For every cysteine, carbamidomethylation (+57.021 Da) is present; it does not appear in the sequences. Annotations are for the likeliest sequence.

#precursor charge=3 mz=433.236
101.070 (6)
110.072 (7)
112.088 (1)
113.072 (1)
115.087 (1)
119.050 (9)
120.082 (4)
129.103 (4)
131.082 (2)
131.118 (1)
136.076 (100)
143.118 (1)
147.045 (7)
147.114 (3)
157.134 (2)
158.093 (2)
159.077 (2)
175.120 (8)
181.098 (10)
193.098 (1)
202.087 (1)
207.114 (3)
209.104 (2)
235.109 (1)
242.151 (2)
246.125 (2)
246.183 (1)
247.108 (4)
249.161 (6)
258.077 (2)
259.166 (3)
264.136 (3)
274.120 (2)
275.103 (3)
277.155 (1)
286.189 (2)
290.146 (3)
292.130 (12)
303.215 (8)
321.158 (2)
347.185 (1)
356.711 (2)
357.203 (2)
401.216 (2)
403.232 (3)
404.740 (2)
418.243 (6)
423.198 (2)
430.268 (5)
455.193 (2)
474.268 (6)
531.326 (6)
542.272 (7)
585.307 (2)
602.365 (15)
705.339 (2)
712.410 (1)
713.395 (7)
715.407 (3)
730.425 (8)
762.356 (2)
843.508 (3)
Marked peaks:
m/z 136.076: imm(Y)
m/z 602.365: y5
m/z 292.130: b2
m/z 303.215: y2
m/z 730.425: y6
m/z 713.395: y6-NH3
m/z 249.161: internal YL-CO
m/z 418.243: y3
m/z 531.326: y4
m/z 101.070: imm(Q)
m/z 129.103: y1-H2O
m/z 275.103: b2-NH3
m/z 264.136: a2
m/z 147.114: y1
m/z 843.508: y7
m/z 455.193: b3
m/z 357.203: y6-NH3++
m/z 356.711: y6-H2O++
m/z 274.120: b2-H2O
m/z 242.151: internal LQ
m/z 401.216: y3-NH3
m/z 286.189: y2-NH3
m/z 277.155: internal YL
m/z 712.410: y6-H2O
m/z 112.088: imm(R-NH3)
First choice: YQYLQAIDRK
P(correct): 0.70
Next best: YQYIQAIDRK 0.25
Observed mass: 1296.686 Da

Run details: Protease for the digest: trypsin. Instrument: Q Exactive.